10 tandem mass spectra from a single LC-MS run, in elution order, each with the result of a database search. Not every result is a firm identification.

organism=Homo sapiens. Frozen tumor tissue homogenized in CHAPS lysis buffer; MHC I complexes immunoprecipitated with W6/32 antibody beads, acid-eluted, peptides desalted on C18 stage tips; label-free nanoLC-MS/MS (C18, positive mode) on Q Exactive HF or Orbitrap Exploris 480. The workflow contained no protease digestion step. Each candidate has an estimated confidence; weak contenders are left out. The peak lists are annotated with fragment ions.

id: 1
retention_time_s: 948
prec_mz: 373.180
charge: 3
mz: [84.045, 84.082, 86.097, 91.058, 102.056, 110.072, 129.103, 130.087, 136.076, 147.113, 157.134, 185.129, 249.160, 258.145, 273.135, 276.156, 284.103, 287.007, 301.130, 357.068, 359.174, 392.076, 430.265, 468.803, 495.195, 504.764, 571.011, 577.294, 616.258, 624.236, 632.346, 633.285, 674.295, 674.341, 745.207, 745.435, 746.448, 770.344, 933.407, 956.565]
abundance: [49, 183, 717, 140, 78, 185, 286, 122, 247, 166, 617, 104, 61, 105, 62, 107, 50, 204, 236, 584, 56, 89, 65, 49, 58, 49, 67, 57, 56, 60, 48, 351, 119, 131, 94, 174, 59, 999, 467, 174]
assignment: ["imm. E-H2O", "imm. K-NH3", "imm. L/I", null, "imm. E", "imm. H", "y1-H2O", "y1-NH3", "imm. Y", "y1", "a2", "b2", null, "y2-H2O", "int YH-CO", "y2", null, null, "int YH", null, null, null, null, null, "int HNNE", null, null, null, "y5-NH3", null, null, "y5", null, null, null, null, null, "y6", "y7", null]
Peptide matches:
* ALYHNNEEK (very strong)

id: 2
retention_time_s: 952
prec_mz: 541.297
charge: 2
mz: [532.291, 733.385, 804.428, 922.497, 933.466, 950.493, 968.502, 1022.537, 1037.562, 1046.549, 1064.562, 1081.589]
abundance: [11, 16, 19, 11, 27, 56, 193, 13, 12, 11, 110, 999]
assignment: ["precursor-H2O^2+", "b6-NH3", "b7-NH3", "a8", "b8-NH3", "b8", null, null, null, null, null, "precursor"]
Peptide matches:
* RARHTQAEL (weak)

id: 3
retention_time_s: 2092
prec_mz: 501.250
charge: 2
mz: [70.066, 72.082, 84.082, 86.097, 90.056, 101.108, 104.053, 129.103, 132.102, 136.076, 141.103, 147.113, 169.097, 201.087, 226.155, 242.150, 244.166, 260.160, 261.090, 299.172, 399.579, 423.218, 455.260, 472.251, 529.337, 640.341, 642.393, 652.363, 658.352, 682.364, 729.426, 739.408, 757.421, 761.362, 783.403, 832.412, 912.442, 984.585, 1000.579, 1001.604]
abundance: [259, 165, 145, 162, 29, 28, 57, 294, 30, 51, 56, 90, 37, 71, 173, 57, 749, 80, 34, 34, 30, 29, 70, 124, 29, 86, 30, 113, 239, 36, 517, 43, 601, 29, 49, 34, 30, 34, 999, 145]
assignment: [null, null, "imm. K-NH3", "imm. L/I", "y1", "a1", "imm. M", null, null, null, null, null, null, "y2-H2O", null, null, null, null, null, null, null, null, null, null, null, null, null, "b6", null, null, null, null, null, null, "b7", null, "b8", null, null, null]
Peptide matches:
* KLAHAMMEA (strong)

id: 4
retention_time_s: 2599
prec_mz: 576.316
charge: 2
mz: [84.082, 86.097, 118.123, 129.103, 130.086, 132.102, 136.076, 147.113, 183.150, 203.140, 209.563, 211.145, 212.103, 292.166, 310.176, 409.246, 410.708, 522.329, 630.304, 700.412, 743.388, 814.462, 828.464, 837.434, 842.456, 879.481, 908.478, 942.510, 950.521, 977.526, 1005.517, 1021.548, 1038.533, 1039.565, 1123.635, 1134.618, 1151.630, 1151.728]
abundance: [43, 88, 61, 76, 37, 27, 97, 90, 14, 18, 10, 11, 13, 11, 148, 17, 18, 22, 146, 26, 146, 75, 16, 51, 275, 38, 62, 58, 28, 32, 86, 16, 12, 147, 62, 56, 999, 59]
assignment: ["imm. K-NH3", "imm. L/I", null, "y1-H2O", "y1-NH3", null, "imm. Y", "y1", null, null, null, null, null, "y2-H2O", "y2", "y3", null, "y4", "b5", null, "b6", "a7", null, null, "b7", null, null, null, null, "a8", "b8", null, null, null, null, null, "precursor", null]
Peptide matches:
* RVMQDIVYK (very strong)
Further peaks fit a co-eluting peptide: LPNQARAQAAL, charge 2, m/z 576.83; its peaks: y1 132.10, y2 203.14, b2 211.15, y7 700.41, y8 828.46, b8 879.48, y9 942.51, b9 950.52, b10 1021.55, y10 1039.57

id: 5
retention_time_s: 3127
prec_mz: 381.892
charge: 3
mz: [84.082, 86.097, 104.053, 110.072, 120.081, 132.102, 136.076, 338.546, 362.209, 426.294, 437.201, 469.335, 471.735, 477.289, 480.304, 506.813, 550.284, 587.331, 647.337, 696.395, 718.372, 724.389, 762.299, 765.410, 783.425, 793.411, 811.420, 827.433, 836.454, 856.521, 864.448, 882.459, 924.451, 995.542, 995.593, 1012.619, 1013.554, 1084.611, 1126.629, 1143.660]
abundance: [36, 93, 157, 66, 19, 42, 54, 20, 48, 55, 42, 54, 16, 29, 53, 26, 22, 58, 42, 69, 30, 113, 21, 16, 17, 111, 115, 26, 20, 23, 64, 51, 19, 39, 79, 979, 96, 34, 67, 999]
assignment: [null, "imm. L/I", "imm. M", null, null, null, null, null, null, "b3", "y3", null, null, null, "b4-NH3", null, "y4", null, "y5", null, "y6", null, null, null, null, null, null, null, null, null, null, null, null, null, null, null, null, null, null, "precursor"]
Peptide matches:
* RIRAPIMRM (strong)

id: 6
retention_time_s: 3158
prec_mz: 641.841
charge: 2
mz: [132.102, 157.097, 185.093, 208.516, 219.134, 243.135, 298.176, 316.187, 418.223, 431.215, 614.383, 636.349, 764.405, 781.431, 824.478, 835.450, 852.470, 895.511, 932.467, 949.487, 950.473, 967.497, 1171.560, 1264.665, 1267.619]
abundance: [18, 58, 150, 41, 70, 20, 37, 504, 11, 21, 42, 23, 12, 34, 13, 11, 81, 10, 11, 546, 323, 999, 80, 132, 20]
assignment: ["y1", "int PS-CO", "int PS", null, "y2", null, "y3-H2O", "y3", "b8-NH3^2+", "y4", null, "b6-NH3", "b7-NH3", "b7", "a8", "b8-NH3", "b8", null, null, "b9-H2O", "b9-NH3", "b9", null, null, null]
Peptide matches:
* QPRGLTQADPSL (strong)

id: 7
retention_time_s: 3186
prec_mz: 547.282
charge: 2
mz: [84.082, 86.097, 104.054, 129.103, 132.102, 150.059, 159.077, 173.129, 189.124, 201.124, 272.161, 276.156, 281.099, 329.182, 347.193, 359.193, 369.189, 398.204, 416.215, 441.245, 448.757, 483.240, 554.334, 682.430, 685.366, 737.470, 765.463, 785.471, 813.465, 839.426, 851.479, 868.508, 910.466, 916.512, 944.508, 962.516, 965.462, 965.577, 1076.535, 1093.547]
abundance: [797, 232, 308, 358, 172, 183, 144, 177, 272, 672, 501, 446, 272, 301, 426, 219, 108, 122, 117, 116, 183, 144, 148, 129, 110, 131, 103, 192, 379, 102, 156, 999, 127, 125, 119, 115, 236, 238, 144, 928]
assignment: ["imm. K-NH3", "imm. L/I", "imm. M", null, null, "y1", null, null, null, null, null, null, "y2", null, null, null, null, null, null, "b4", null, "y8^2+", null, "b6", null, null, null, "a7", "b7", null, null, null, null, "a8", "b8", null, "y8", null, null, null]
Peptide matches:
* KPNTKIMMM (very strong)

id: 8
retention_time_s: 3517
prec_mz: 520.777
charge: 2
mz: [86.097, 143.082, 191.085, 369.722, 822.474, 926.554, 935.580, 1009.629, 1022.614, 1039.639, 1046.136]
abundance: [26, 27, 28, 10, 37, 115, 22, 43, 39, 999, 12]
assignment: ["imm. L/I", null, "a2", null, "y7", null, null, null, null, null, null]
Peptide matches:
* SMSAQLLYK (weak)

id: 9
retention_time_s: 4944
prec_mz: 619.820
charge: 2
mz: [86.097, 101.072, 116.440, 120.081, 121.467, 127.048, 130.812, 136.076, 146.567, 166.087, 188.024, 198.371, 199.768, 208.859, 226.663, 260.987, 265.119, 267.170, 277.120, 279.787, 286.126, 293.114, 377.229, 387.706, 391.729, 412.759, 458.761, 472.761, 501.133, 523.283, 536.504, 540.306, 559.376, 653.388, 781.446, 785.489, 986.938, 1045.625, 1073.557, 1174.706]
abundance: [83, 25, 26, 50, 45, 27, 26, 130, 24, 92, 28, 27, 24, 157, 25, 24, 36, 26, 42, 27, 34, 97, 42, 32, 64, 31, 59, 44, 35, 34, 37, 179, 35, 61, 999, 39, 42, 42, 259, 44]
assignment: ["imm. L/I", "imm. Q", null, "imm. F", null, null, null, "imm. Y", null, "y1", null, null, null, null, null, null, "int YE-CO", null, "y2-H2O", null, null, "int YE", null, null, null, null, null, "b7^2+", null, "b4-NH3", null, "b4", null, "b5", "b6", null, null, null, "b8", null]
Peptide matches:
* FRVHLQYEF (very strong)

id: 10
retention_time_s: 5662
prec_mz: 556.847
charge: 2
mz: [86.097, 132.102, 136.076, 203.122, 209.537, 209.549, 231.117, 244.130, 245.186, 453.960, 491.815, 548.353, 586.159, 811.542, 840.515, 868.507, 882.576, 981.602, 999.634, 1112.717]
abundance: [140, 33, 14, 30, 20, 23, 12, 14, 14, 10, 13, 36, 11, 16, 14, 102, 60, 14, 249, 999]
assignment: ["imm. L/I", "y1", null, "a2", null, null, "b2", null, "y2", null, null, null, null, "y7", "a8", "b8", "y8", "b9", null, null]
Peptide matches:
* VMAPRTVLLL (strong)